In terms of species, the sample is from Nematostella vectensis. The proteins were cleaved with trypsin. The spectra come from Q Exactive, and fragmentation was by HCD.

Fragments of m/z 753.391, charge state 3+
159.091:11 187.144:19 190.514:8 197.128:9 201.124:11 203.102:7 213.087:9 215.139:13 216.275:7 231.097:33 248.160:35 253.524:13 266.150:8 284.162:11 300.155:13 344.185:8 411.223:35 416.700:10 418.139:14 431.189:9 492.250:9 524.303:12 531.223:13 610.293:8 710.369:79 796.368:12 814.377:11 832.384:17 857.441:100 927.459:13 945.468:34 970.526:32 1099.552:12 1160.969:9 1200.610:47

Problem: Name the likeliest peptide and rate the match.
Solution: LSTIC[Carbamidomethyl]EQLITELFGELYTK
Posterior probability: 99%

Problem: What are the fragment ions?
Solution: 857.441: y7, 710.369: y6, 1200.610: y10, 411.223: y3, 248.160: y2, 945.468: b8, 231.097: internal-TE, 970.526: y8, 187.144: internal-TI-CO, 832.384: b7, 418.139: internal-C[Carbamidomethyl]EQ, 927.459: b8-H2O, 215.139: internal-TI, 300.155: internal-GEL, 531.223: internal-IC[Carbamidomethyl]EQ, 524.303: y4, 1099.552: y9, 814.377: b7-H2O, 201.124: b2, 284.162: b3-H2O, 213.087: internal-TE-H2O, 197.128: internal-TI-H2O, 203.102: internal-TE-CO

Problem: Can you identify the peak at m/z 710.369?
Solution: Identity of m/z 710.369: y6 - the last 6 residues (GELYTK), charge 1+.

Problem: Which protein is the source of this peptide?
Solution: G-protein coupled receptors family 1 profile domain-containing protein (NEMVEDRAFT_v1g221088, A7T1W3), residues 656 to 674.

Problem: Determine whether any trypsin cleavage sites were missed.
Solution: Zero.